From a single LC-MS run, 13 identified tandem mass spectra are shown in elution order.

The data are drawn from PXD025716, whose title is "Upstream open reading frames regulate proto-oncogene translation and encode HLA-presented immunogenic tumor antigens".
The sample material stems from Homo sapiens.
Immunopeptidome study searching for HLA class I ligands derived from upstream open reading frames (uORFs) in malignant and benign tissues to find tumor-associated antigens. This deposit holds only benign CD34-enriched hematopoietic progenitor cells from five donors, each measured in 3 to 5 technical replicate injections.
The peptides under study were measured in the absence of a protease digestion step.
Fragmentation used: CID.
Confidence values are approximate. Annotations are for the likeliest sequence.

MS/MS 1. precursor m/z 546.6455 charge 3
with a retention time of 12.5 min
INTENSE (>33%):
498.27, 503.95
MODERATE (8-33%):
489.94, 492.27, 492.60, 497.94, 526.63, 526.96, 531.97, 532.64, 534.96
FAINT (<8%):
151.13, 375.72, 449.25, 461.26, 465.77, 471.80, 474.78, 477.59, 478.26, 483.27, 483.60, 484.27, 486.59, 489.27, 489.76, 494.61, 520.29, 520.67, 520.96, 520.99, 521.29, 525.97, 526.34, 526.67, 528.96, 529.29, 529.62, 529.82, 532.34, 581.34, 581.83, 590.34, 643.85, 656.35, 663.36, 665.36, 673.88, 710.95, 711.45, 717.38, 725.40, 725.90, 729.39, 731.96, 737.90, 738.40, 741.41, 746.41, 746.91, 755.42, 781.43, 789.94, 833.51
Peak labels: 663.36 is y10^2, 741.41 is y11^2 +R, 494.61 is y11^3, 474.78 is b6^2, 581.34 is b8^2 +VN, 746.41 is b11^2 +TTQ, 673.88 is b10-NH3^2, 737.90 is b11-NH3^2, 738.40 is b11-NH3^2 M+1, 746.91 is b11^2 M+1
Proposed peptides:
#1 RRWHRRVNTTQK (confidence 90%)
Modified residues: none; Theoretical neutral mass: 1636.9135 Da; Bonds covered: 5 of 11; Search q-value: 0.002; Residues whose order the peaks leave open: W3-R6, V7-N8, T9-Q11

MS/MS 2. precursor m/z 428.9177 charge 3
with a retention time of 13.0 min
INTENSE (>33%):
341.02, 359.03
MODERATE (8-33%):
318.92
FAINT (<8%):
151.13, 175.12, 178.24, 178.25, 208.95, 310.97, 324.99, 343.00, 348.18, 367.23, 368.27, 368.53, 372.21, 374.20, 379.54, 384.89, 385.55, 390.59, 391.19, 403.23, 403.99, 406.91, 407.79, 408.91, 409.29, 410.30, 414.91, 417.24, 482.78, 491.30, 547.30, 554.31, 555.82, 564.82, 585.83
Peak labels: 175.12 is y1 +R, 554.31 is y4 +LHE, 564.82 is y8^2, 491.30 is b7^2, 555.82 is b8^2 +E, 482.78 is b7-NH3^2, 547.30 is b8-NH3^2
Proposed peptides:
#1 RRVYRLHER (confidence 90%)
Modified residues: none; Theoretical neutral mass: 1283.7323 Da; Bonds covered: 4 of 8; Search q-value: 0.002; Residues whose order the peaks leave open: R2-R5, L6-H7

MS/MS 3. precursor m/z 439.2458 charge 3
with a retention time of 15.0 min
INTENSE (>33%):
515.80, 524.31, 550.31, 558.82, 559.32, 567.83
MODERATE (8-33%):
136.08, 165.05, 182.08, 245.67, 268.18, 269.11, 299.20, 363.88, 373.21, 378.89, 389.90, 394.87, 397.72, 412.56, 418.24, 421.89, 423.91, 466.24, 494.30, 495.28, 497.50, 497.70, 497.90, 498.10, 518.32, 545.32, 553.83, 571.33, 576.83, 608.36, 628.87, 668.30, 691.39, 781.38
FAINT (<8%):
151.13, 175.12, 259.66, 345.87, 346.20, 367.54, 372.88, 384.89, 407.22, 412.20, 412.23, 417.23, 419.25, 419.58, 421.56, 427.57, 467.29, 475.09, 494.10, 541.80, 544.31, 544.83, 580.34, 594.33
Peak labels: 182.08 is y1 +Y, 269.11 is y2 +S, 668.30 is y5 +REN, 781.38 is y6 +I, 268.18 is b4^2, 467.29 is b7^2 +IRE, 524.31 is b8^2 +N, 567.83 is b9^2 +S, 518.32 is b4-NH3, 259.66 is b4-NH3^2, 515.80 is b8-NH3^2, 558.82 is b9-H2O^2, 559.32 is b9-NH3^2, 136.08 is imm(Y)
Proposed peptides:
#1 KRIHIRENSY (confidence 99%)
Modified residues: none; Theoretical neutral mass: 1314.7157 Da; Bonds covered: 5 of 9; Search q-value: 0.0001; Residues whose order the peaks leave open: K1-H4, R6-E7

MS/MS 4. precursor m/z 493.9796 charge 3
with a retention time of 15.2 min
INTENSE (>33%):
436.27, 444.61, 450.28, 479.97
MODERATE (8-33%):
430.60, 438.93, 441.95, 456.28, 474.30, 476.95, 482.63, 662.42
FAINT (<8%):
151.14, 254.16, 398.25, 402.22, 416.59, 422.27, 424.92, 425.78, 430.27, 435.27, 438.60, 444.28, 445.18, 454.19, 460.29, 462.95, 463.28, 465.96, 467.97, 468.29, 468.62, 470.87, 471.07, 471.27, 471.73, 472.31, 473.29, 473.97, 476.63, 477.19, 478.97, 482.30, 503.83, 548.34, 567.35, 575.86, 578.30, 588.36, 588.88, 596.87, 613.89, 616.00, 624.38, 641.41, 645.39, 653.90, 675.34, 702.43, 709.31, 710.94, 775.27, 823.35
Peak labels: 613.89 is y9^2, 662.42 is y10^2 +P, 441.95 is y10^3, 254.16 is b2 +RP, 425.78 is b7^2, 503.83 is b8^2 +R, 596.87 is b9^2 +W, 653.90 is y10-NH3^2, 548.34 is b5-H2O, 588.36 is b9-NH3^2
Proposed peptides:
#1 RPRGVKRRWRL (confidence 90%)
Modified residues: none; Theoretical neutral mass: 1478.9171 Da; Bonds covered: 5 of 10; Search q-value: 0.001; Residues whose order the peaks leave open: R3-R7, R10-L11

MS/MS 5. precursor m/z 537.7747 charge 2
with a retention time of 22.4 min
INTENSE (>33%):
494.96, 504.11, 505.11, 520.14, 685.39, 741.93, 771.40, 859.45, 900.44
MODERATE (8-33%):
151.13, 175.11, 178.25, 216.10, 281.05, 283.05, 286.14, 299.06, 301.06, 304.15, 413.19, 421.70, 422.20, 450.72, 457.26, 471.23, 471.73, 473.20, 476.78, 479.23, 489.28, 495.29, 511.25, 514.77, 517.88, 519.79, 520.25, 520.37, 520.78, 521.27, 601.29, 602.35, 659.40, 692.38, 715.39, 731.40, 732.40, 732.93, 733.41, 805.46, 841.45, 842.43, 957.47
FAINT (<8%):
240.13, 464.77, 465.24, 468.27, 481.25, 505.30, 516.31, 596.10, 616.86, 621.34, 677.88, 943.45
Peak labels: 175.11 is y2 +GV, 304.15 is y3 +E, 602.35 is y6 +KGI, 731.40 is y7 +E, 859.45 is y8 +Q, 216.10 is b2 +SQ, 473.20 is b4 +QE, 601.29 is b5 +K, 771.40 is b7 +GI, 900.44 is b8 +E, 450.72 is b8^2, 957.47 is b9 +G, 479.23 is b9^2, 286.14 is y3-H2O, 841.45 is y8-H2O, 842.43 is y8-NH3
Proposed peptides:
#1 SQQEKGIEGV (confidence 99%)
Modified residues: none; Theoretical neutral mass: 1073.5353 Da; Bonds covered: 7 of 9; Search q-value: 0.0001; Residues whose order the peaks leave open: S1-Q2, G6-I7

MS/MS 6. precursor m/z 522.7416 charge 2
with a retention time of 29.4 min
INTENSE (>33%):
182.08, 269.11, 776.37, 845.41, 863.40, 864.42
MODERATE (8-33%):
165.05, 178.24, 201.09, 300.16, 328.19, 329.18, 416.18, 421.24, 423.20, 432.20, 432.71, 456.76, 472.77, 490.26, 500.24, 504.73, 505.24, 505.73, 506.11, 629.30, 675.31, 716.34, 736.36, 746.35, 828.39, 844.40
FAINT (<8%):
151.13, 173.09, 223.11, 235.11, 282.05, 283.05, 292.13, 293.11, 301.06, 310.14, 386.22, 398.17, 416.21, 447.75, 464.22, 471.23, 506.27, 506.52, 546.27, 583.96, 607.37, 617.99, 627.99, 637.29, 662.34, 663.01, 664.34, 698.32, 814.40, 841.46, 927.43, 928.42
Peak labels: 182.08 is y1 +Y, 269.11 is y2 +S, 416.18 is y3 +F, 844.40 is y7, 201.09 is b2 +AE, 471.23 is b4 +NR, 629.30 is b6 +SA, 776.37 is b7 +F, 863.40 is b8 +S, 432.20 is b8^2, 398.17 is y3-H2O, 423.20 is b8-H2O^2, 173.09 is a2
Proposed peptides:
#1 AENRSAFSY (confidence 99%)
Modified residues: none; Theoretical neutral mass: 1043.4672 Da; Bonds covered: 5 of 8; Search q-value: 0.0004; Residues whose order the peaks leave open: A1-E2, N3-R4, S5-A6
Probable second peptide in the scan: AEVAEHVQY (2+, m/z 523.25): 300.16 is b3, 310.14 is y2, 546.27 is y4, 637.29 is b6, 675.31 is y5, 736.36 is b7, 746.35 is y6, 845.41 is y7, 864.42 is b8

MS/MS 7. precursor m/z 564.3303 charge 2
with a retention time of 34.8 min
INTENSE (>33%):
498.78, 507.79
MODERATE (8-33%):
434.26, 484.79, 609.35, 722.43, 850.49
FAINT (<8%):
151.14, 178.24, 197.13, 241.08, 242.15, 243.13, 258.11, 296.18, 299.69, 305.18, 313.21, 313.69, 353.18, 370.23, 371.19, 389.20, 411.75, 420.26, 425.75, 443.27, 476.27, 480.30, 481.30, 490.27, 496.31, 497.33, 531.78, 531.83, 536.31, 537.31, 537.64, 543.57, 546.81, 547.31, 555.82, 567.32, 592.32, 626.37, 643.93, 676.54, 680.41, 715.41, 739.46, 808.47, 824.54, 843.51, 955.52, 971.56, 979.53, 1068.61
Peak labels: 389.20 is y3 +QEL, 971.56 is y8, 313.21 is b2 +RR, 497.33 is b4 +LA, 626.37 is b5 +E, 313.69 is b5^2, 739.46 is b6 +I, 370.23 is b6^2, 434.26 is b7^2 +Q, 498.78 is b8^2 +E, 243.13 is y2-H2O, 371.19 is y3-H2O, 296.18 is b2-NH3, 480.30 is b4-NH3, 609.35 is b5-NH3, 305.18 is b5-NH3^2, 722.43 is b6-NH3, 850.49 is b7-NH3, 425.75 is b7-NH3^2, 979.53 is b8-NH3, 490.27 is b8-NH3^2, 555.82 is parent-NH3^2, 242.15 is int. IQ, 258.11 is int. QE
Proposed peptides:
#1 RRLAEIQEL (confidence 99%)
Modified residues: none; Theoretical neutral mass: 1126.6459 Da; Bonds covered: 7 of 8; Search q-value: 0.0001; Residues whose order the peaks leave open: L3-A4

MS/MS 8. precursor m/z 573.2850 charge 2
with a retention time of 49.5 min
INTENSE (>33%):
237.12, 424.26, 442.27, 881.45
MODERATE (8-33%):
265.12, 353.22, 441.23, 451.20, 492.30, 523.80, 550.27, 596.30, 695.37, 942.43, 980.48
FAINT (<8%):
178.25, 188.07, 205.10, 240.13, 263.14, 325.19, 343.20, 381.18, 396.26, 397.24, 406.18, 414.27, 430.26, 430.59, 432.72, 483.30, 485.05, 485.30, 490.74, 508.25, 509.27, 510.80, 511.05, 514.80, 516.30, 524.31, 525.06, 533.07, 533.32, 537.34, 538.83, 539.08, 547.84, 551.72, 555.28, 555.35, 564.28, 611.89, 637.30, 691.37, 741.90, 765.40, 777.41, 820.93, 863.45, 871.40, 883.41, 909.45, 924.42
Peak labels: 237.12 is y2 +AF, 381.18 is y4 +GS, 509.27 is y5 +K, 596.30 is y6 +S, 695.37 is y7 +V, 881.45 is y8 +W, 441.23 is y8^2, 265.12 is b2 +TY, 451.20 is b3 +W, 550.27 is b4 +V, 637.30 is b5 +S, 765.40 is b6 +K, 909.45 is b8 +GS, 980.48 is b9 +A, 490.74 is b9^2, 863.45 is y8-H2O, 432.72 is y8-NH3^2, 564.28 is parent-H2O^2
Proposed peptides:
#1 TYWVSKGSAF (confidence 99%)
Modified residues: none; Theoretical neutral mass: 1144.5553 Da; Bonds covered: 7 of 9; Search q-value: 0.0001; Residues whose order the peaks leave open: T1-Y2, G7-S8

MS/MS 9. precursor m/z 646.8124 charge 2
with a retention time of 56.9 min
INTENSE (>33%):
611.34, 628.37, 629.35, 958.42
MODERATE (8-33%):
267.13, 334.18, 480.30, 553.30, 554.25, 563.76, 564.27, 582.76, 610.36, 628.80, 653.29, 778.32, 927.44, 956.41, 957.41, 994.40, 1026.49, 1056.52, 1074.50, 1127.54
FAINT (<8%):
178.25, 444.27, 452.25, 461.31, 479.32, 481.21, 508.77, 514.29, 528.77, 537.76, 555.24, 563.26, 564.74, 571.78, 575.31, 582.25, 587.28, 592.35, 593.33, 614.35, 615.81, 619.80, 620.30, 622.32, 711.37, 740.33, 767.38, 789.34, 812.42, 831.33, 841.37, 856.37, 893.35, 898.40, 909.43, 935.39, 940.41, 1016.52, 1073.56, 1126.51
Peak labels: 267.13 is y2 +TF, 452.25 is y4 +GK, 553.30 is y5 +T, 711.37 is y7 +AS, 812.42 is y8 +T, 927.44 is y9 +D, 537.76 is y10^2 +F, 481.21 is b4, 582.25 is b5 +T, 653.29 is b6 +A, 740.33 is b7 +S, 841.37 is b8 +T, 898.40 is b9 +G, 1026.49 is b10 +K, 1127.54 is b11 +T, 564.27 is b11^2, 622.32 is y6-H2O, 909.43 is y9-H2O
Proposed peptides:
#1 AFFDTASTGKTF (confidence 99%)
Modified residues: none; Theoretical neutral mass: 1291.6085 Da; Bonds covered: 10 of 11; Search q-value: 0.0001; Residues whose order the peaks leave open: A1-F2

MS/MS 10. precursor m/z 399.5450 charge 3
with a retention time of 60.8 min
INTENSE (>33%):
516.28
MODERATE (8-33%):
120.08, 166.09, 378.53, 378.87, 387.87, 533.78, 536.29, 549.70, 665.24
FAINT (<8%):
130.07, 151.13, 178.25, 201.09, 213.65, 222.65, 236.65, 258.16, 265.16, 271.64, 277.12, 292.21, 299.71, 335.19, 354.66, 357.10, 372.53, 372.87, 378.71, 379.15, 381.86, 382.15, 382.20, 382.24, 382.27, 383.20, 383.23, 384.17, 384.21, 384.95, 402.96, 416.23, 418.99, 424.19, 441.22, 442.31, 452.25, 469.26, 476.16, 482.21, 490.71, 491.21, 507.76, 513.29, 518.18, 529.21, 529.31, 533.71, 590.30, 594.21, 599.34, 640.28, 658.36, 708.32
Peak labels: 166.09 is y1 +F, 258.16 is b2 +TR, 236.65 is b4^2 +LT, 378.71 is b6^2 +FH, 452.25 is b7^2 +F, 516.28 is b8^2 +Q, 277.12 is y2-NH3, 424.19 is y3-NH3, 708.32 is y5-NH3, 354.66 is y5-NH3^2, 507.76 is b8-NH3^2, 120.08 is imm(F)
Proposed peptides:
#1 TRLTFHFQF (confidence 99%)
Modified residues: none; Theoretical neutral mass: 1195.6138 Da; Bonds covered: 5 of 8; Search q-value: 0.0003; Residues whose order the peaks leave open: T1-R2, L3-T4, F5-H6

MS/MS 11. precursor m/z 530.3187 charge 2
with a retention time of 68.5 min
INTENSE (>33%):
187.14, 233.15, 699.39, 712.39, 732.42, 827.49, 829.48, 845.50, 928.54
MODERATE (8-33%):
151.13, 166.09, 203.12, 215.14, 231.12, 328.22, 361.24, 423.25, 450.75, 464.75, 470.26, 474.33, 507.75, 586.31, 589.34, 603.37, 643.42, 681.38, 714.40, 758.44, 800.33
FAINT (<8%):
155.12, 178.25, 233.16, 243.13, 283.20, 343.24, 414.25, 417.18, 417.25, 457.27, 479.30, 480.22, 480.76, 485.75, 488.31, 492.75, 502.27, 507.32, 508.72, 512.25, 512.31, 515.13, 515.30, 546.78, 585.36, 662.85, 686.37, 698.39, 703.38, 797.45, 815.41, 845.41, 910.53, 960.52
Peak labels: 233.15 is y2 +TL, 361.24 is y3 +K, 474.33 is y4 +L, 603.37 is y5 +E, 732.42 is y6 +E, 845.50 is y7 +I, 423.25 is y7^2, 215.14 is b2 +TL, 328.22 is b3 +I, 457.27 is b4 +E, 586.31 is b5 +E, 699.39 is b6 +L, 827.49 is b7 +K, 414.25 is b7^2, 928.54 is b8 +T, 343.24 is y3-H2O, 585.36 is y5-H2O, 714.40 is y6-H2O, 681.38 is b6-H2O, 910.53 is b8-H2O, 187.14 is a2, 243.13 is int. IE
Proposed peptides:
#1 TLIEELKTL (confidence 99%)
Modified residues: none; Theoretical neutral mass: 1058.6223 Da; Bonds covered: 7 of 8; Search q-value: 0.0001; Residues whose order the peaks leave open: T1-L2

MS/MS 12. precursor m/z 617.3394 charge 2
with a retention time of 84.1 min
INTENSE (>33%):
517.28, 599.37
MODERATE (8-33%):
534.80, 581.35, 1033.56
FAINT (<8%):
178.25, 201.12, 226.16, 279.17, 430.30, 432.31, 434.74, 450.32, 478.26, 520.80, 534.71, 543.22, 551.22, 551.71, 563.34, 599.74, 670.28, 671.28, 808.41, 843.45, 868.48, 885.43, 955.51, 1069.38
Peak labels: 279.17 is y2 +LF, 808.41 is y7, 1033.56 is y9 +PK, 517.28 is y9^2, 201.12 is b2 +SL, 955.51 is b9, 478.26 is b9^2, 534.80 is b10^2 +L, 226.16 is int. PK
Proposed peptides:
#1 SLPKPPFGMLF (confidence 90%)
Modified residues: none; Theoretical neutral mass: 1232.6628 Da; Bonds covered: 4 of 10; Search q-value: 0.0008; Residues whose order the peaks leave open: S1-L2, P3-K4, P5-M9

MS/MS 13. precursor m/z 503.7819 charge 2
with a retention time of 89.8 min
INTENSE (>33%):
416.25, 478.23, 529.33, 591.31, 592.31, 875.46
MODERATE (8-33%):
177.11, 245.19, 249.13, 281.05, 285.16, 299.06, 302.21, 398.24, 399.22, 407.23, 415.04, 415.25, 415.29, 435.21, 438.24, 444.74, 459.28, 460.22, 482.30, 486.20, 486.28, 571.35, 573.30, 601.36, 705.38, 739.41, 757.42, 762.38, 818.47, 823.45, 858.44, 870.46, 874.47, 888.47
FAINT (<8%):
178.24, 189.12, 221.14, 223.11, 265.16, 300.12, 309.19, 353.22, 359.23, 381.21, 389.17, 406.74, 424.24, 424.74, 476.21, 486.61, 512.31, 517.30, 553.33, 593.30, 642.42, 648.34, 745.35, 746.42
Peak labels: 245.19 is y2 +LL, 359.23 is y3 +N, 416.25 is y4 +G, 529.33 is y5 +L, 642.42 is y6 +L, 478.23 is b5, 591.31 is b6 +L, 648.34 is b7 +G, 762.38 is b8 +N, 875.46 is b9 +L, 398.24 is y4-H2O, 399.22 is y4-NH3, 512.31 is y5-NH3, 460.22 is b5-H2O, 573.30 is b6-H2O, 745.35 is b8-NH3, 858.44 is b9-NH3, 223.11 is a2, 285.16 is int. LGN
Proposed peptides:
#1 SYGGLLGNLL (confidence 98%)
Modified residues: none; Theoretical neutral mass: 1005.5495 Da; Bonds covered: 6 of 9; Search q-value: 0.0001; Residues whose order the peaks leave open: S1-G4
Probable second peptide in the scan: TLATIAWMV (2+, m/z 503.28): 249.13 is y2, 435.21 is y3, 571.35 is b6, 757.42 is b7, 888.47 is b8